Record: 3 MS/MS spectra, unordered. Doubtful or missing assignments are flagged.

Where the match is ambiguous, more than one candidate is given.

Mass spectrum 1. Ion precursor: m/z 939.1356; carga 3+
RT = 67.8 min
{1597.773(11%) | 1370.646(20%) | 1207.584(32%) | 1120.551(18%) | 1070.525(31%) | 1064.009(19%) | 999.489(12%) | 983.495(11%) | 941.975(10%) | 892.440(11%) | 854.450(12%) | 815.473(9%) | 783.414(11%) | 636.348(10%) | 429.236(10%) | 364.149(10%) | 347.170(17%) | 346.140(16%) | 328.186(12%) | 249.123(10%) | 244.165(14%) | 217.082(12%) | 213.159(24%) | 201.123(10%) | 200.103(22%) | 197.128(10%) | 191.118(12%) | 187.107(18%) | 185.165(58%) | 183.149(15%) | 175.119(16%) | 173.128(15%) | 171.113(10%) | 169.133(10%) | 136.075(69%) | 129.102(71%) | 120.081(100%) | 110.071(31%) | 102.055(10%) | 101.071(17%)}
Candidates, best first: {"LVDTFLEDVK(cm)NLYHSEAFSINFR": "more likely than not, 75%"}
Fragment matches:
ion	m/z
imm F	120.081
imm Y	136.075
a2	185.165
y10	1207.584
imm H	110.071
y9	1070.525
b2	213.159
y11	1370.646
y17++	1064.009
y18++	1120.551
y1	175.119
int(DTF-H2O)	346.140
int(SI-CO)	173.128
int(DT)	217.082
y7	854.450
b3	328.186
y16++	999.489
y8	983.495
y6	783.414
y14++	892.440
y13	1597.773
int(DTF)	364.149
imm E	102.055
y15++	941.975
int(SI)	201.123
int(TF)	249.123
y5	636.348
b4	429.236

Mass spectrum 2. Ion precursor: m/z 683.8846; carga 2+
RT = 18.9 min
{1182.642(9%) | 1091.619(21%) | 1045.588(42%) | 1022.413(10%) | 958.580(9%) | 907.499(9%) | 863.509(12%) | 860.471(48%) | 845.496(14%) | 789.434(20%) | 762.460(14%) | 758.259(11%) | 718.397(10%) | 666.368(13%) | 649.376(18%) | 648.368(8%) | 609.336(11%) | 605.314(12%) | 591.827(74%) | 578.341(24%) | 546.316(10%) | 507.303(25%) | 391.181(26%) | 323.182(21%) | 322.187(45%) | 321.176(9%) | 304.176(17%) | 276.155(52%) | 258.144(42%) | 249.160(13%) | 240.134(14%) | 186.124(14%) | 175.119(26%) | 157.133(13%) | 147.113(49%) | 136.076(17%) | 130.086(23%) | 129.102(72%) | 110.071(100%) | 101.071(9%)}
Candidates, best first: {"ALHK(cam)AALTIDEK": "highly likely, 90%"}
Mods: carbamidomethylation on K4
Intensity explained: 84%
Backbone bonds with an ion: 11 of 11
Protein match: Alpha-1-antiproteinase (SERPINA1, P34955)
Taxon: Bos taurus
Fragment matches:
ion	m/z
imm H	110.071
y10++	591.827
y1-H2O	129.102
y2	276.155
y1	147.113
y8	860.471
b3	322.187
y9	1045.588
y2-H2O	258.144
y3	391.181
b4	507.303
b5	578.341
y1-NH3	130.086
int(HK(cam))	323.182
b10	1091.619
y7	789.434
b6	649.376
b3-H2O	304.176
b7	762.460
b8-H2O	845.496
a2	157.133
y5	605.314
b8	863.509
b10++	546.316
y6	718.397
y10	1182.642
b9-H2O	958.580
y11++	648.368

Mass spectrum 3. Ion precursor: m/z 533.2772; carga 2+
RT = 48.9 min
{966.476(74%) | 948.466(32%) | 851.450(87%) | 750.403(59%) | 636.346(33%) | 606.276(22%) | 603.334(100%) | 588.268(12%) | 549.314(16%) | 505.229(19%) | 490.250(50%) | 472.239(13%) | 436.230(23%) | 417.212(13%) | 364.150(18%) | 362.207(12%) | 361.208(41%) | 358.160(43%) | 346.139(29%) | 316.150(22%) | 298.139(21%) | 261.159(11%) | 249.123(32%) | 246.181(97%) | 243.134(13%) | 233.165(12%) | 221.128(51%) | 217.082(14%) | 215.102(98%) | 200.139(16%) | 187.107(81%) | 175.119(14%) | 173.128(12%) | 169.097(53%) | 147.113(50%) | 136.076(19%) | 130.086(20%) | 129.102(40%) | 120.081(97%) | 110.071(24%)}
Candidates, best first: {"VDTFLEDVK": "almost certain, 99%"}
Mods: none
Intensity explained: 83%
Backbone bonds with an ion: 8 of 8
Protein match: Alpha-1-antiproteinase (SERPINA1, P34955)
Taxon: Bos taurus
Fragment matches:
ion	m/z
y5	603.334
b2	215.102
y2	246.181
imm F	120.081
y7	851.450
a2	187.107
y8	966.476
y6	750.403
int(TF-CO)	221.128
y1	147.113
y4	490.250
int(LED)	358.160
y3	361.208
y1-H2O	129.102
y8-H2O	948.466
int(TF)	249.123
int(DTF-H2O)	346.139
b3	316.150
b3-H2O	298.139
y1-NH3	130.086
int(FLED)	505.229
int(DTF)	364.150
int(DT)	217.082
int(LE)	243.134
y4-H2O	472.239
int(TFL)	362.207
int(FL-CO)	233.165
int(FL)	261.159

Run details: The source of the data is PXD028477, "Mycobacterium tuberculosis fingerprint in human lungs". Organisms in this study: Homo sapiens and Mycobacterium tuberculosis H37Rv. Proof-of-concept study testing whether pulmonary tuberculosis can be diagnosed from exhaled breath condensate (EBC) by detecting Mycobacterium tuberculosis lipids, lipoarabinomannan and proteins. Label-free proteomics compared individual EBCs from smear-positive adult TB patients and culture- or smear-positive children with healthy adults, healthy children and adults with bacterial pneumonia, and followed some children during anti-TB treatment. Protein cleavage by trypsin. The mass spectrometer used for acquisition was Q Exactive HF-X.